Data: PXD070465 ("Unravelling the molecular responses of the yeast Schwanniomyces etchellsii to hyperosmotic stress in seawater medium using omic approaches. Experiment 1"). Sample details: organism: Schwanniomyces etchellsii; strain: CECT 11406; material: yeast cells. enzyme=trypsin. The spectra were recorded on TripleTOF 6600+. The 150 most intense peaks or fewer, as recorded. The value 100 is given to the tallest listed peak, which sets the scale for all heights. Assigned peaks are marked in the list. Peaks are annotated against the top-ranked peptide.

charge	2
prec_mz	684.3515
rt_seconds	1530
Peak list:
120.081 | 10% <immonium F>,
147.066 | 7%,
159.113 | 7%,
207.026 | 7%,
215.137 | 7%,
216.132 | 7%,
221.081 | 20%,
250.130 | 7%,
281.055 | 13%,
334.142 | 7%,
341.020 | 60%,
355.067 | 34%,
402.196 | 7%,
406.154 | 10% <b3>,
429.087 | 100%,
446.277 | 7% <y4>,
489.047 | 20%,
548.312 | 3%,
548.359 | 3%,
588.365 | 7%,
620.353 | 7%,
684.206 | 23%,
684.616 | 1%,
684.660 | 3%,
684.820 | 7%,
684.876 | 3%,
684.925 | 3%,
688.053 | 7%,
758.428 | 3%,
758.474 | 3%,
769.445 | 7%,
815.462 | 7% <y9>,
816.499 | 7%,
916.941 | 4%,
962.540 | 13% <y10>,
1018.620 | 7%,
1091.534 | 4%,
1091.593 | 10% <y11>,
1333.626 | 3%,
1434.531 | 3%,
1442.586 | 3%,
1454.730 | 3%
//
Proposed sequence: FEEFGGLAAGTLR, probable
Formula: C62H94N16O19
Theoretical neutral mass: 1366.6881 Da
Explained intensity: 12%
Measured neutral mass: 1366.688 Da
Order taken from the database: F1-E2, G5-A9, G10-R13